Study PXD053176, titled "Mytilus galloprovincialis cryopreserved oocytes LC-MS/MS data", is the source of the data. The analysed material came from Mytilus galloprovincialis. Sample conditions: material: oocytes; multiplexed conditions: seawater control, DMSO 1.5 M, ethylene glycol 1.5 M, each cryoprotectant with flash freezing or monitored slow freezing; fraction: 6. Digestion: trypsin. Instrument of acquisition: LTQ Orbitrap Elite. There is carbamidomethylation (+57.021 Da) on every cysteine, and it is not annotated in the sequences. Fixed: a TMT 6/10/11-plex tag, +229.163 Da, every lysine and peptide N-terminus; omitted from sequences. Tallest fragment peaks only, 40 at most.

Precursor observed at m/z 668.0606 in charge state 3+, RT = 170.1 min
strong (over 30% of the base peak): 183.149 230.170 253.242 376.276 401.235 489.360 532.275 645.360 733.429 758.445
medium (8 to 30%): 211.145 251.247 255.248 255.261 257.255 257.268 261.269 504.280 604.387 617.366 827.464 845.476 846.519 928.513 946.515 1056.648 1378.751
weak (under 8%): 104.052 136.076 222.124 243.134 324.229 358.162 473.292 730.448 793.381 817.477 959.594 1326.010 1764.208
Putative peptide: GNMLLSTPILEDIK - near certain, 99%
Modified residues: only the fixed ones | Formula: C84[13C]8H158N18[15N]2O26S | Calculated monoisotopic mass: 2001.1586 Da | Bond coverage: 12 of 13 | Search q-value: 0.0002 | Observed mass: 2001.160 Da
Peak assignments:
mz,ion
376.276,y1 +K
489.360,y2 +I
604.387,y3 +D
733.429,y4 +E
846.519,y5 +L
959.594,y6 +I
1056.648,y7 +P
401.235,b2 +GN
532.275,b3 +M
645.360,b4 +L
758.445,b5 +L
845.476,b6 +S
946.515,b7 +T
827.464,b6-H2O
928.513,b7-H2O
504.280,a3
617.366,a4
730.448,a5
817.477,a6
183.149,internal PI-CO
211.145,internal PI
243.134,internal LE
324.229,internal PIL
358.162,internal LED
104.052,imm(M)
230.170,cleaved tag